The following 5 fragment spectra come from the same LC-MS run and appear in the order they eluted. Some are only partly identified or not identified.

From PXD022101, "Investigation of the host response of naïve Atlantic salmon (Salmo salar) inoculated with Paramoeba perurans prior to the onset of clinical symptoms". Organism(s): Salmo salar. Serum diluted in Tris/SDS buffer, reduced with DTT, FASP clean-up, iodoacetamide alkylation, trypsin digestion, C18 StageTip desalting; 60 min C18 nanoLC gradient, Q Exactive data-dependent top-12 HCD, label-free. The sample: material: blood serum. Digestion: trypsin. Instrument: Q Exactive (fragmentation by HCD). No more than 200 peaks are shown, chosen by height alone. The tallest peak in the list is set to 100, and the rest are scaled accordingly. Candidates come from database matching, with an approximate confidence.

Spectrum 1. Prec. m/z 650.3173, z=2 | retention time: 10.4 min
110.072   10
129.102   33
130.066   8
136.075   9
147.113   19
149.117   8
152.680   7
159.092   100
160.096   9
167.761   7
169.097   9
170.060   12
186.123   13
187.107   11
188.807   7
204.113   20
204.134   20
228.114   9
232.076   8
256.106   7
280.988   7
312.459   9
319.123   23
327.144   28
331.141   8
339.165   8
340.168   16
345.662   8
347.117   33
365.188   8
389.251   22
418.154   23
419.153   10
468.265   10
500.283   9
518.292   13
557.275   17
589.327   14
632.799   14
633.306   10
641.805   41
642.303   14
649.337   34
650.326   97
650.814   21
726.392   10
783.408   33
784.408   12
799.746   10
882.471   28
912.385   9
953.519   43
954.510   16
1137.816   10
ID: WC(+57.02)AVGHAEK(+57.02)GK
Match confidence: 0.75
Alternatives: none found
Fragment ions:
147.113 → y1
204.134 → y2
389.251 → y3
518.292 → y4
589.327 → y5
726.392 → y6
783.408 → y7
882.471 → y8
953.519 → y9
557.275 → y10++
347.117 → b2
418.154 → b3
129.102 → y1-H2O
186.123 → y2-H2O
187.107 → y2-NH3
500.283 → y4-H2O
319.123 → a2
641.805 → p-NH3++
232.076 → int. C(+57.02)A
331.141 → int. C(+57.02)AV
110.072 → imm(H)
159.092 → imm(W)
160.096 → imm(W) isotope
642.303 → p-NH3++ isotope
784.408 → y7 isotope

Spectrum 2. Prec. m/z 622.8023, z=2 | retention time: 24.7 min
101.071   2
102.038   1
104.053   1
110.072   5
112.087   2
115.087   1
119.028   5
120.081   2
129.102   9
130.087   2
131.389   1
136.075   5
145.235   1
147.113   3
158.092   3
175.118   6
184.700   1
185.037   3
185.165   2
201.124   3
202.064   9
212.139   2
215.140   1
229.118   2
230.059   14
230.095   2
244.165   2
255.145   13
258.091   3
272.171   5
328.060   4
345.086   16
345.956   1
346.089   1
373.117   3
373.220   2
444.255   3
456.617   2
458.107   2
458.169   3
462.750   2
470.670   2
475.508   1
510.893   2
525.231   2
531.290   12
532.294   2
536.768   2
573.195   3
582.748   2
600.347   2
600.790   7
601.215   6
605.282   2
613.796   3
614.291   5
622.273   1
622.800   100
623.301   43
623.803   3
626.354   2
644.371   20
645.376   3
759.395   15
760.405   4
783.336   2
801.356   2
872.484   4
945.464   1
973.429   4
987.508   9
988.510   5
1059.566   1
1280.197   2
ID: no confident match

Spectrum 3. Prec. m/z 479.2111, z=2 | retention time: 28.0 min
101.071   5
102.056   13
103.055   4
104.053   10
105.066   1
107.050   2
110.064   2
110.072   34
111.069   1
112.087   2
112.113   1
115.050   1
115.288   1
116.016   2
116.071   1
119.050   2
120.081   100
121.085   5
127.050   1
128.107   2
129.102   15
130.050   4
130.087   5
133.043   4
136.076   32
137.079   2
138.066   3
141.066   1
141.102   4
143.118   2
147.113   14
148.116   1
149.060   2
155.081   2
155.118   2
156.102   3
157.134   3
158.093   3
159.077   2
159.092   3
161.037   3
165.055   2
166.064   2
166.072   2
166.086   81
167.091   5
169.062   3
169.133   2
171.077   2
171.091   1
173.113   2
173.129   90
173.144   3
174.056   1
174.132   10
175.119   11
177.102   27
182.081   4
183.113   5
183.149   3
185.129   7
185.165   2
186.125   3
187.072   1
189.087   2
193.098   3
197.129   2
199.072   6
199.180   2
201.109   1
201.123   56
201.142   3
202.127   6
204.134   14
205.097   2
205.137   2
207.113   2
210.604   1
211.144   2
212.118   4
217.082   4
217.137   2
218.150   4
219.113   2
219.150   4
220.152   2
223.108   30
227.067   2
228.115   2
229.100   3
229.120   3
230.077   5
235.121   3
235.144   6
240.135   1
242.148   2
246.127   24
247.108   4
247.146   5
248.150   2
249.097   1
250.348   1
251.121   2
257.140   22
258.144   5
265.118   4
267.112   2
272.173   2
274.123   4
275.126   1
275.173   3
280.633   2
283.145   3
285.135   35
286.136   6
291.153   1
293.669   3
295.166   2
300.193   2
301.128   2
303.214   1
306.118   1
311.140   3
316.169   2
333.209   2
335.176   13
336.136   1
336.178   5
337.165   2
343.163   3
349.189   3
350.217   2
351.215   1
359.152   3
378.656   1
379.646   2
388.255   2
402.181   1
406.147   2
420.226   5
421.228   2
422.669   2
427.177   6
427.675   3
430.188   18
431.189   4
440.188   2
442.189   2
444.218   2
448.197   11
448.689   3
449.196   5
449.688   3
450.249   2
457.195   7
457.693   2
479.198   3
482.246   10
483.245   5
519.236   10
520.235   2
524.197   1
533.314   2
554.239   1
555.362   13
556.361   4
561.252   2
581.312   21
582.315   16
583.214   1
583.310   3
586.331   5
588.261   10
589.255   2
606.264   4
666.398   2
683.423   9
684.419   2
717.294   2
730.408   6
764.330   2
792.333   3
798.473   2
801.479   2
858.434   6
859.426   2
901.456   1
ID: HFYASEGF
Match confidence: 0.90
Alternatives: none found
Chemical formula: C46H56N10O13; Monoisotopic mass: 956.4028 Da; Cleavages seen: 6 of 7
Fragment ions:
166.086 → y1
223.108 → y2
285.135 → b2
448.197 → b3
519.236 → b4
606.264 → b5
792.333 → b7
205.097 → y2-H2O
430.188 → b3-H2O
588.261 → b5-H2O
717.294 → b6-H2O
359.152 → b6-H2O++
257.140 → a2
141.066 → int. AS-H2O
159.077 → int. AS
169.062 → int. EG-H2O
187.072 → int. EG
189.087 → int. SE-CO
199.072 → int. SE-H2O
217.082 → int. SE
283.145 → int. FY-CO
311.140 → int. FY
102.056 → imm(E)
110.072 → imm(H)
120.081 → imm(F)
136.076 → imm(Y)
121.085 → imm(F) isotope
137.079 → imm(Y) isotope
167.091 → y1 isotope
258.144 → a2 isotope
286.136 → b2 isotope
431.189 → b3-H2O isotope
449.196 → b3 isotope
520.235 → b4 isotope

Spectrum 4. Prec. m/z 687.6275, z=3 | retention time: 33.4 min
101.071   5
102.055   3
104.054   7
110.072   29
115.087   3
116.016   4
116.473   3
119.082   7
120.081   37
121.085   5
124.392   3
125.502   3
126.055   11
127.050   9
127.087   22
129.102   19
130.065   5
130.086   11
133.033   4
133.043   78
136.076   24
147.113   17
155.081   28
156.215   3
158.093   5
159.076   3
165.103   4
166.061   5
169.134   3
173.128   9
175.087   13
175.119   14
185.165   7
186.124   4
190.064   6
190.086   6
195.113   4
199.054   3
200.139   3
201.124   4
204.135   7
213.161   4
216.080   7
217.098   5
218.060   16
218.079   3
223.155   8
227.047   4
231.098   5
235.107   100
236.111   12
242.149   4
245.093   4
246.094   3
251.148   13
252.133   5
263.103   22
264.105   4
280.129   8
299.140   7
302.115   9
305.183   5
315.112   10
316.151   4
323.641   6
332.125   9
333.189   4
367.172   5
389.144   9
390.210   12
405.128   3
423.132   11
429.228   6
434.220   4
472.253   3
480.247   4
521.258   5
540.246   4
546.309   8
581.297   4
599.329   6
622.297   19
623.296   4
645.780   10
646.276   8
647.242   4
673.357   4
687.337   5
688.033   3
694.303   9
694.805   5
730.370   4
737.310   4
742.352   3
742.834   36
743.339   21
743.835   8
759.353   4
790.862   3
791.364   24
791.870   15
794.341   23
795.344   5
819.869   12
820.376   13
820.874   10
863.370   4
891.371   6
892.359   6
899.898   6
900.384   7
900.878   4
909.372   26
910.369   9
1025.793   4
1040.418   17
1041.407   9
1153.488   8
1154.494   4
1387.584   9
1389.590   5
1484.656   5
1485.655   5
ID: DFC(+57.02)GPPPHLMN(+0.98)GDTMGGTR
Match confidence: 0.99
Alternatives: none found
Chemical formula: C85H129N25O29S3; Monoisotopic mass: 2059.8550 Da; Cleavages seen: 16 of 18
Fragment ions:
175.119 → y1
333.189 → y3
390.210 → y4
521.258 → y5
622.297 → y6
737.310 → y7
794.341 → y8
909.372 → y9
1040.418 → y10
1153.488 → y11
645.780 → y12++
1387.584 → y13
694.303 → y13++
1484.656 → y14
742.834 → y14++
791.364 → y15++
819.869 → y16++
899.898 → y17++
263.103 → b2
423.132 → b3
158.093 → y1-NH3
891.371 → y9-H2O
892.359 → y9-NH3
245.093 → b2-H2O
405.128 → b3-H2O
235.107 → a2
127.087 → int. GP-CO
155.081 → int. GP
159.076 → int. GT
190.064 → int. C(+57.02)G-CO
195.113 → int. PP
218.060 → int. C(+57.02)G
223.155 → int. HL-CO
251.148 → int. HL
252.133 → int. GPP
315.112 → int. C(+57.02)GP
104.054 → imm(M)
110.072 → imm(H)
120.081 → imm(F)
133.043 → imm(C(cam))
121.085 → imm(F) isotope
236.111 → a2 isotope
264.105 → b2 isotope
623.296 → y6 isotope
646.276 → y12++ isotope
694.805 → y13++ isotope
743.339 → y14++ isotope
743.835 → y14++ 2nd isotope
791.870 → y15++ isotope
795.344 → y8 isotope
820.376 → y16++ isotope
820.874 → y16++ 2nd isotope
910.369 → y9 isotope
1154.494 → y11 isotope
1485.655 → y14 isotope

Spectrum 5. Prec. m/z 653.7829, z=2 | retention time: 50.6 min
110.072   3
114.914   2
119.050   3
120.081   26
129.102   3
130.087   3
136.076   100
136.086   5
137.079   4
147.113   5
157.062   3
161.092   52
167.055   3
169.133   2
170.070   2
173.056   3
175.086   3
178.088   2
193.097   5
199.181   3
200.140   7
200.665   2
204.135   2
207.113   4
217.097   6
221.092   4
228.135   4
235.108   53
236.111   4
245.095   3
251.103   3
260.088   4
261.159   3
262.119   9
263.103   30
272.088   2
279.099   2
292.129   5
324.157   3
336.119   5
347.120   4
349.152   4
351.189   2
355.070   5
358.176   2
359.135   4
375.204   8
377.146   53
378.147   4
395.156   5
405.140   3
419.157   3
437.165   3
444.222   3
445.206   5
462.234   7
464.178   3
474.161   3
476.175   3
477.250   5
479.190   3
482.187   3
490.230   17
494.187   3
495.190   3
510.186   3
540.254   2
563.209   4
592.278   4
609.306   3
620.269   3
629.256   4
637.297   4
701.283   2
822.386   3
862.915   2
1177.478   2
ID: DFNLFSSDGYAA
Match confidence: 0.99
Alternatives: none found
Chemical formula: C59H79N13O21; Monoisotopic mass: 1305.5513 Da; Cleavages seen: 6 of 11
Fragment ions:
161.092 → y2
324.157 → y3
263.103 → b2
377.146 → b3
490.230 → b4
637.297 → b5
245.095 → b2-H2O
359.135 → b3-H2O
620.269 → b5-NH3
235.108 → a2
349.152 → a3
462.234 → a4
609.306 → a5
173.056 → int. DG
193.097 → int. GY-CO
200.140 → int. NL-CO
221.092 → int. GY
228.135 → int. NL
260.088 → int. SDG
261.159 → int. LF
262.119 → int. FN
292.129 → int. GYA
336.119 → int. DGY
347.120 → int. SSDG
375.204 → int. FNL
437.165 → int. FSSD
120.081 → imm(F)
136.076 → imm(Y)
137.079 → imm(Y) isotope
236.111 → a2 isotope
378.147 → b3 isotope